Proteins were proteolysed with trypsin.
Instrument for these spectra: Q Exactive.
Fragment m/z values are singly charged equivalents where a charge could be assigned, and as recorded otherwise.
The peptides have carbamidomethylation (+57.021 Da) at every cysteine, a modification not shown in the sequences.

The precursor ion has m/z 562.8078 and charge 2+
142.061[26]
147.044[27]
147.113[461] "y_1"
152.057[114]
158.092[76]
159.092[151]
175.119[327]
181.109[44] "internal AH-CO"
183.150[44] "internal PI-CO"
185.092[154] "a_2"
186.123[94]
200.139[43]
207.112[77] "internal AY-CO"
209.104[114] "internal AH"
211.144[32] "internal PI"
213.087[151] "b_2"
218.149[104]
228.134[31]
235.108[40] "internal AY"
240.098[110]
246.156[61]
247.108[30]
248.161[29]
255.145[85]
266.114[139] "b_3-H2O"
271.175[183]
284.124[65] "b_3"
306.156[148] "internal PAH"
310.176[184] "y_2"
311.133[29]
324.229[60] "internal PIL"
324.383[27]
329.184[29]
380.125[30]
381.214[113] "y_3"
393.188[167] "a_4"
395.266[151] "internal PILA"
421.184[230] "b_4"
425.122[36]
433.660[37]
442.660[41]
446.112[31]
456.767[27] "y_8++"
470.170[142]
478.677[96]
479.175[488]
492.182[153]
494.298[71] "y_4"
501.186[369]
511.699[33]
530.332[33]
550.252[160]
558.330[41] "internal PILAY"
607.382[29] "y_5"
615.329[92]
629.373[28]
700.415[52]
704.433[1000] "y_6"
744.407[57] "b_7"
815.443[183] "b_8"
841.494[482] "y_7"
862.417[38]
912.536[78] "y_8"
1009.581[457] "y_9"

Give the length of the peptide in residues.
Number of residues: 10.

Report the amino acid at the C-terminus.
That is lysine (K).

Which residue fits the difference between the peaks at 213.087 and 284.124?
The observed gap, 71.037, agrees with the residue mass of alanine (A), 71.037.

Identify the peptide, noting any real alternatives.
DPAHPILAYK
Match probability: 99%

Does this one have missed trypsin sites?
It has none.

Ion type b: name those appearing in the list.
b2, b3, b4, b7 and b8.

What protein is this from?
Extracellular serine/threonine protein kinase CeFam20 (famk-1, Q9XTW2), residues 441 to 450.